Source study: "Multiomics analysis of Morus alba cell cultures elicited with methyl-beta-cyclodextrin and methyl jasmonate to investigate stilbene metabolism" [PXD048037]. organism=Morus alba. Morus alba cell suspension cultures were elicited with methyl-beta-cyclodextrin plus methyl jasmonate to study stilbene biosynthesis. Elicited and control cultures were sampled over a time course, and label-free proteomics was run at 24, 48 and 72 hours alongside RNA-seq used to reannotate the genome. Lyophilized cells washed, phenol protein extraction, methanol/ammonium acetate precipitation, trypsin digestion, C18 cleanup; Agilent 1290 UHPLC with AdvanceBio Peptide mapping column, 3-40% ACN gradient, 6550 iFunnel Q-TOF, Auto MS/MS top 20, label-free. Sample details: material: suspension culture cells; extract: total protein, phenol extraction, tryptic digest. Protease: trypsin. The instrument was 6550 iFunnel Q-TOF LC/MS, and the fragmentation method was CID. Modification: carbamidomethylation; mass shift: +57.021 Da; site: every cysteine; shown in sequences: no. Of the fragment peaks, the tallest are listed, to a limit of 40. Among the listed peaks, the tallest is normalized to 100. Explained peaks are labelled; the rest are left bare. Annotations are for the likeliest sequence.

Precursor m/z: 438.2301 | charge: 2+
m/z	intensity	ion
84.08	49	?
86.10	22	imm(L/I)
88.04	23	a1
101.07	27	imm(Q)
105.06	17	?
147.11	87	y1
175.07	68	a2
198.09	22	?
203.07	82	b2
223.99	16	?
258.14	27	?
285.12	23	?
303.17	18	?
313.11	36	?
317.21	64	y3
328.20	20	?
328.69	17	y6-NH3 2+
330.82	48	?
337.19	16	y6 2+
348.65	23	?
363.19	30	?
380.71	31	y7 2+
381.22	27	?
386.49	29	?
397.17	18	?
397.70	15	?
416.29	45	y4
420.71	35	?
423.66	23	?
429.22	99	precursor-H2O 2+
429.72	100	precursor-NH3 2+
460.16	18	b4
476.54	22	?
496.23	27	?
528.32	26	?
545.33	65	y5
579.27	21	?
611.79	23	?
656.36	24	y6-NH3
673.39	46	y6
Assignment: DSQEVGLK, probability 99%
Modified residues: none
Calculated mass: 874.4396 Da
Precursor error: +6.9 ppm
Bonds covered: 6 of 7
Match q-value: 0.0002
Neutral mass: 874.446 Da